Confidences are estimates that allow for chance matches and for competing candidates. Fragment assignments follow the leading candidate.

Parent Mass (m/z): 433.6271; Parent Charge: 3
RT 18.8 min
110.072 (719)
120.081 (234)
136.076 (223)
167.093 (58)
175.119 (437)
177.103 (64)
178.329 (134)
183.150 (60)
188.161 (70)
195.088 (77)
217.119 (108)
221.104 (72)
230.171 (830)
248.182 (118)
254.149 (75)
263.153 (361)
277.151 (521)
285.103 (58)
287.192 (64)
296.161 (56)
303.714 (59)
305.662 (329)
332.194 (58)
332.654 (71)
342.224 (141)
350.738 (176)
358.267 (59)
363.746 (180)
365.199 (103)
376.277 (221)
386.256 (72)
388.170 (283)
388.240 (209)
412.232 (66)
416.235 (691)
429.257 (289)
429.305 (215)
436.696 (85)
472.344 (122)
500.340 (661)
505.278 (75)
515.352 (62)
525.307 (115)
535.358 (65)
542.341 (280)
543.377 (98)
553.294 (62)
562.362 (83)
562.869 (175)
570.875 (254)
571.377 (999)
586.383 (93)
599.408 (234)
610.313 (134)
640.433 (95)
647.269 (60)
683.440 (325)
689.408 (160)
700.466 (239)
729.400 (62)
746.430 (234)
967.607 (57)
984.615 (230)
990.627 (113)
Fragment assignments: 175.119 [y1] | 700.466 [y4] | 350.738 [y4^2+] | 429.305 [b2] | 500.340 [b3] | 599.408 [b4] | 515.352 [y2-NH3] | 586.383 [y3-NH3] | 683.440 [y4-NH3] | 342.224 [y4-NH3^2+] | 472.344 [a3] | 230.171 [cleaved tag]
First choice: K(+229.16)AAVPAK(+229.16)R
Confidence in the match: 0.40
Other candidates: (+229.16)-KAAVPAK(+229.16)R (confidence 0.05); other (confidence 0.55)
Same sequence; the site is what is uncertain.
Precursor neutral mass: 1297.859 Da

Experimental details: The sample derives from Homo sapiens. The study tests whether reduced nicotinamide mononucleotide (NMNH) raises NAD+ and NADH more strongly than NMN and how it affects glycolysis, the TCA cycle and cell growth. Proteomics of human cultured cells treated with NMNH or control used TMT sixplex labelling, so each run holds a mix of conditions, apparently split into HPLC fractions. Conditions of this sample: material: cultured cells. Enzyme: trypsin. The measurements used Orbitrap Fusion Lumos as the mass spectrometer and HCD for fragmentation.